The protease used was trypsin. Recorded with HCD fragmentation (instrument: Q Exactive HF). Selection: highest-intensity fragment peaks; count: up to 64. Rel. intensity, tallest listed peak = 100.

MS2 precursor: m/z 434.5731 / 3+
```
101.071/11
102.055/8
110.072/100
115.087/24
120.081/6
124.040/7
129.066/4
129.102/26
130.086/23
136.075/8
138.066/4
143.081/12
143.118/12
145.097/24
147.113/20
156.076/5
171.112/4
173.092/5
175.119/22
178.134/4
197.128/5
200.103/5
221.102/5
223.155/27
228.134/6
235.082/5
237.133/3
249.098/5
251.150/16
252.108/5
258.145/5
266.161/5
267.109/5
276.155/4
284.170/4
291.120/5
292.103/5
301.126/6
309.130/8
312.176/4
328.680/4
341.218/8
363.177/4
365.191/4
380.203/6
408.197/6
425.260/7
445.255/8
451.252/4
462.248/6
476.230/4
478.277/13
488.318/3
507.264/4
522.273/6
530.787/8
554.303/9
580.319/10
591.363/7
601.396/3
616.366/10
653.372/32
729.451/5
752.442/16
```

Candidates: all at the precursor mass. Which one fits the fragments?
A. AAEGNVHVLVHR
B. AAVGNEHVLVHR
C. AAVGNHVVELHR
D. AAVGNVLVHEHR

C, namely AAVGNHVVELHR. Ion matches (b and y): 4 for A, 6 for B, 10 for C and 6 for D.

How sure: 0.99
Ion assignments:
* 175.119 = y1
* 312.176 = y2
* 425.260 = y3
* 554.303 = y4
* 653.372 = y5
* 752.442 = y6
* 445.255 = y7++
* 530.787 = y9++
* 580.319 = y10++
* 143.081 = b2
* 522.273 = y9-NH3++
* 115.087 = a2
* 228.134 = internal AVG
* 309.130 = internal GNH
* 408.197 = internal VGNH
* 102.055 = imm(E)
* 110.072 = imm(H)